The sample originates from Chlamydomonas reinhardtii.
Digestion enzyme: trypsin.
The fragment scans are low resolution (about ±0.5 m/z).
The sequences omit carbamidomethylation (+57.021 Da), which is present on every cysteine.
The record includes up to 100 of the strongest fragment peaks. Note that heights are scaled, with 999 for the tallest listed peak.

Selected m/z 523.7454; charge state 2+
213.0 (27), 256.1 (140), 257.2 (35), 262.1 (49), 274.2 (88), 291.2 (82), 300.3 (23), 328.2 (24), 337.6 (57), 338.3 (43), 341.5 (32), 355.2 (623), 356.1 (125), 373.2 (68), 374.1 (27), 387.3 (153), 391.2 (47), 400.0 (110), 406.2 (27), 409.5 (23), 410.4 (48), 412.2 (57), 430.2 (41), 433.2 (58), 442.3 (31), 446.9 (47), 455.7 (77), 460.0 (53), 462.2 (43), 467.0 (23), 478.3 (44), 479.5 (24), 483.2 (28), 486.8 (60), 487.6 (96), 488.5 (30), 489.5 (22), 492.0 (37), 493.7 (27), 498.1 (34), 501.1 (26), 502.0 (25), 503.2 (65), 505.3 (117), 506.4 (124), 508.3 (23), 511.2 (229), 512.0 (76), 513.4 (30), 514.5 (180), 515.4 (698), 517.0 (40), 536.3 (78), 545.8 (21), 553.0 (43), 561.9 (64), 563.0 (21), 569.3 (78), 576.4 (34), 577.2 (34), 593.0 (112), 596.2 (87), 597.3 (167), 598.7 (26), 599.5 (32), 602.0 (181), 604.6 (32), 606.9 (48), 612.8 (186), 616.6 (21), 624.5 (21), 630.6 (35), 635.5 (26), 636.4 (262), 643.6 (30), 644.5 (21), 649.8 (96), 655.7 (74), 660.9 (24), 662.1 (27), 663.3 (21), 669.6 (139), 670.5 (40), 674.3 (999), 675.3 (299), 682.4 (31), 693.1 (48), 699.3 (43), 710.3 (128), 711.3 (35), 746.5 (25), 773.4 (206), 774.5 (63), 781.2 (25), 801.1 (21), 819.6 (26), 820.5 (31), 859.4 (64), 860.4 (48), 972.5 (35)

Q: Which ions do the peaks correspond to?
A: 262.1 is y2 +SR, 391.2 is y3 +E, 462.2 is y4 +A, 577.2 is y5 +D, 674.3 is y6 +P, 773.4 is y7 +V, 387.3 is y7 2+, 274.2 is b2 +WS, 256.1 is b2-H2O, 355.2 is b3-H2O, 356.1 is b3-H2O M+1, 675.3 is y6 M+1, 774.5 is y7 M+1

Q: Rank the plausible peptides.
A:
- WSVPDAESR (confident, 99%)

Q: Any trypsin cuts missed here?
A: Missed sites: 0.

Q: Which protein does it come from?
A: CCHC-type domain-containing protein (CHLRE_02g095044v5, A0A2K3E1K2), residues 187 to 195; the same sequence is also encoded elsewhere (other genes: 2).

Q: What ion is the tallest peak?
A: The ion y6 accounts for m/z 674.3: the last 6 residues (PDAESR), charge 1+.